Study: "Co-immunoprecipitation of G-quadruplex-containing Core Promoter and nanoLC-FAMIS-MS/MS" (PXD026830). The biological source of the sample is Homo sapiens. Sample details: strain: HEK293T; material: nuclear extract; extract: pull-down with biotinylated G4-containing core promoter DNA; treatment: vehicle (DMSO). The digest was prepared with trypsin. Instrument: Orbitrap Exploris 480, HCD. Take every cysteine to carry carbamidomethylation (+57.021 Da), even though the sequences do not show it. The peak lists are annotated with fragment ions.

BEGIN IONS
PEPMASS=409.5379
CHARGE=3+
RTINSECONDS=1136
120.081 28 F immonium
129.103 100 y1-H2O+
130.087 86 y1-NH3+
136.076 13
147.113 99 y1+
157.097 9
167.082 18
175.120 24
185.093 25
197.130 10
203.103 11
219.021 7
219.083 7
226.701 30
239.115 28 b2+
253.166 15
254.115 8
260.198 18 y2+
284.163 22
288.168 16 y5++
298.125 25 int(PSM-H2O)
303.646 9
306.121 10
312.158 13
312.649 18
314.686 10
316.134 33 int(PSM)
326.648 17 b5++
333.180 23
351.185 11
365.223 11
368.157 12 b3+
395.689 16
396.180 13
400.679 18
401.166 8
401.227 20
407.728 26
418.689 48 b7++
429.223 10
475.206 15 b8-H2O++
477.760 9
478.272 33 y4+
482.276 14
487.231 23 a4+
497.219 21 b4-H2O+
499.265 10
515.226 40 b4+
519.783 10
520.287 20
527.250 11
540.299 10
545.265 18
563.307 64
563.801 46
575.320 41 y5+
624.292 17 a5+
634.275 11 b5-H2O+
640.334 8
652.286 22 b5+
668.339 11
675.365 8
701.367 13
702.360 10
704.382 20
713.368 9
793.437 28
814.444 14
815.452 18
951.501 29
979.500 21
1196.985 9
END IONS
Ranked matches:
#1 HTEFHPSMIK	99%
Modified residues: none
Precursor mass error: +0.4 ppm
Matched intensity: 47%
Cleavages seen: 8 of 9
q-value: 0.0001
Observed mass: 1225.592 Da
Residues the ladder does not order: H1-T2